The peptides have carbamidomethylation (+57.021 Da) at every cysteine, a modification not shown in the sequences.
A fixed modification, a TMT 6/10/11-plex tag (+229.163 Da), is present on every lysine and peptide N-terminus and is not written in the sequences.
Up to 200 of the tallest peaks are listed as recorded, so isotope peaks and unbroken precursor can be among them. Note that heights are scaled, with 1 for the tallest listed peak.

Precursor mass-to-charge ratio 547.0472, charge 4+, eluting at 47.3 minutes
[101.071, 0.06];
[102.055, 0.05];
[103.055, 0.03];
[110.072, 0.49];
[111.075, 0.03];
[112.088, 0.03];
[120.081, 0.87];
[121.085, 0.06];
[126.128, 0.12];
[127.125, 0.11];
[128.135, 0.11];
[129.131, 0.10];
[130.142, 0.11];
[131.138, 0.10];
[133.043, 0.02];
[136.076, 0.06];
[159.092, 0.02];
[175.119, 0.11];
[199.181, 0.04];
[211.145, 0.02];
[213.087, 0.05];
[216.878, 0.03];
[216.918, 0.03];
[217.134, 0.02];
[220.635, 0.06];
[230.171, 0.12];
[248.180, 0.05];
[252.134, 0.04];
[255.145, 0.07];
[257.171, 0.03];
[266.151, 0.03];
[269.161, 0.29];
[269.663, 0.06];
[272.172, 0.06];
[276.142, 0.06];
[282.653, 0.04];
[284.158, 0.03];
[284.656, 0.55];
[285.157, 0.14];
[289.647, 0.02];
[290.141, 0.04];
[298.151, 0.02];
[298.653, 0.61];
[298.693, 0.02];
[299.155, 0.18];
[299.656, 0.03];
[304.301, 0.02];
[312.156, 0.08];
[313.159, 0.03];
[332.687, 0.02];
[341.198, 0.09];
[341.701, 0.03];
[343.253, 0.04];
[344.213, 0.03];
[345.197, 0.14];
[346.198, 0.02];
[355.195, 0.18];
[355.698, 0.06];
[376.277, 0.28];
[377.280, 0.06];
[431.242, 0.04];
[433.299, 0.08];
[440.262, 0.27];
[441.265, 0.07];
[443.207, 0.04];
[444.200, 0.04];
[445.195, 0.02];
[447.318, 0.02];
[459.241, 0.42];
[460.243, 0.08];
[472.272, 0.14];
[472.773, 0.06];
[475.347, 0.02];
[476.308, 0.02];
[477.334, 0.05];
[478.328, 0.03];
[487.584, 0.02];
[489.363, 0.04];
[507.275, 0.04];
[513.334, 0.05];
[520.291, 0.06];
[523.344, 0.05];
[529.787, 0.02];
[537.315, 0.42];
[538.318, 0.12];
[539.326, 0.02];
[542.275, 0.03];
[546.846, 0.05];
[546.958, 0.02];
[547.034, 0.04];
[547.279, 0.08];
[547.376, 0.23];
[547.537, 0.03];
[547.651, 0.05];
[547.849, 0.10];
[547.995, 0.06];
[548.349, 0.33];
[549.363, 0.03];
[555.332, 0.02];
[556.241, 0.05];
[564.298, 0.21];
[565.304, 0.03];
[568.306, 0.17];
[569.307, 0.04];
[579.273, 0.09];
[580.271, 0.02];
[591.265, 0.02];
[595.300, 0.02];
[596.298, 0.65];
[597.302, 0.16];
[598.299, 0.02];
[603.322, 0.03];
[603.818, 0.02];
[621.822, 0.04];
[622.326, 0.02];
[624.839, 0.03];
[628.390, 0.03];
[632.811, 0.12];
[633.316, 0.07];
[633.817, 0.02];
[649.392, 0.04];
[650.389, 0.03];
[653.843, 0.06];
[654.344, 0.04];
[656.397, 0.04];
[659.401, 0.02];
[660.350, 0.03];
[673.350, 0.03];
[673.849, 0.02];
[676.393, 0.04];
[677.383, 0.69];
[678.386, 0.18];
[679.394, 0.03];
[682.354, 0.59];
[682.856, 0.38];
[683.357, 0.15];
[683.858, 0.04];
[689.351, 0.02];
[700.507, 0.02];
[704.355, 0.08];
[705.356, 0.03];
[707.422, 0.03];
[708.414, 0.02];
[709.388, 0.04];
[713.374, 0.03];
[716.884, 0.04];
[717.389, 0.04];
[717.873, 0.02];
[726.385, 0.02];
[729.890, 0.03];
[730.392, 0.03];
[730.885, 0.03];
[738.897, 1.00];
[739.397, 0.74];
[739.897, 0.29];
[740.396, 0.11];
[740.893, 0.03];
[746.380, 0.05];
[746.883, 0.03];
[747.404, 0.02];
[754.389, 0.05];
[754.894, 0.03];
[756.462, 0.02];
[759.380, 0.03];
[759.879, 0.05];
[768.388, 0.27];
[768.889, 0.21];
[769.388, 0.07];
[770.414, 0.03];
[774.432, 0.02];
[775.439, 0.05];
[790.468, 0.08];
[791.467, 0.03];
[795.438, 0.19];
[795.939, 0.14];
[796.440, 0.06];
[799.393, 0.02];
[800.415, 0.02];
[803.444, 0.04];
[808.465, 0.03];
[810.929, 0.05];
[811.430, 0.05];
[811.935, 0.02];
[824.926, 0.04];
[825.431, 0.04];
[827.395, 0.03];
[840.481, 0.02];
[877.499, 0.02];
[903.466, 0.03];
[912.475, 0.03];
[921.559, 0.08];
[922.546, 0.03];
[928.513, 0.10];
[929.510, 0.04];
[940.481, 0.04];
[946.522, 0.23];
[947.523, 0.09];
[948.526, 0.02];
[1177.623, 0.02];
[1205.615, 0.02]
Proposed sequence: DNHLLGTFDLTGIPPAPR with a sodium ion in place of a proton (+21.982 Da) (unlocalised)
Probability correct: 0.90
From protein: Endoplasmic reticulum chaperone BiP (Hspa5, P06761)
Explained peaks: 175.119 y1, 272.172 y2, 440.262 y4, 220.635 y4(2+), 537.315 y5, 269.161 y5(2+), 707.422 y7, 808.465 y8, 921.559 y9, 529.787 y10(2+), 603.322 y11(2+), 653.843 y12(2+), 682.354 y13(2+), 738.897 y14(2+), 795.438 y15(2+), 345.197 b1, 459.241 b2, 596.298 b3, 298.653 b3(2+), 709.388 b4, 355.195 b4(2+), 632.811 b9(2+), 689.351 b10(2+), 768.388 b12(2+), 824.926 b13(2+), 255.145 y2-NH3, 520.291 y5-NH3, 673.350 y13-H2O(2+), 729.890 y14-H2O(2+), 912.475 y17-NH3(2+), 579.273 b3-NH3, 289.647 b3-H2O(2+), 290.141 b3-NH3(2+), 759.380 b12-H2O(2+), 759.879 b12-NH3(2+), 431.242 a2, 568.306 a3, 211.145 IP internal, 266.151 PPA internal, 110.072 immonium H, 112.088 immonium R-NH3, 120.081 immonium F, 230.171 intact tag, 126.128 tag reporter, 127.125 tag reporter, 128.135 tag reporter, 129.131 tag reporter, 130.142 tag reporter, 131.138 tag reporter, 111.075 immonium H M+1, 121.085 immonium F M+1, 269.663 y5(2+) M+1, 299.155 b3(2+) M+1, 299.656 b3(2+) M+2, 346.198 b1 M+1, 355.698 b4(2+) M+1, 441.265 y4 M+1, 460.243 b2 M+1, 538.318 y5 M+1, 539.326 y5 M+2, 569.307 a3 M+1, 580.271 b3-NH3 M+1, 597.302 b3 M+1, 603.818 y11(2+) M+1, 633.316 b9(2+) M+1, 633.817 b9(2+) M+2, 654.344 y12(2+) M+1, 673.849 y13-H2O(2+) M+1, 682.856 y13(2+) M+1, 683.357 y13(2+) M+2, 683.858 y13(2+) M+3, 730.392 y14-H2O(2+) M+1, 739.397 y14(2+) M+1, 739.897 y14(2+) M+2, 740.396 y14(2+) M+3, 768.889 b12(2+) M+1, 769.388 b12(2+) M+2, 795.939 y15(2+) M+1, 796.440 y15(2+) M+2, 825.431 b13(2+) M+1

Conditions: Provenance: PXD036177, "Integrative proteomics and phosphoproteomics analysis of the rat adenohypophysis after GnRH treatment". Sample organism: Rattus norvegicus. Experimental condition: material: adenohypophysis; multiplexed conditions: negative control and GnRH (gonadorelin) treated. Digested with trypsin. Instrument used: Q Exactive HF. Fragmentation used: HCD.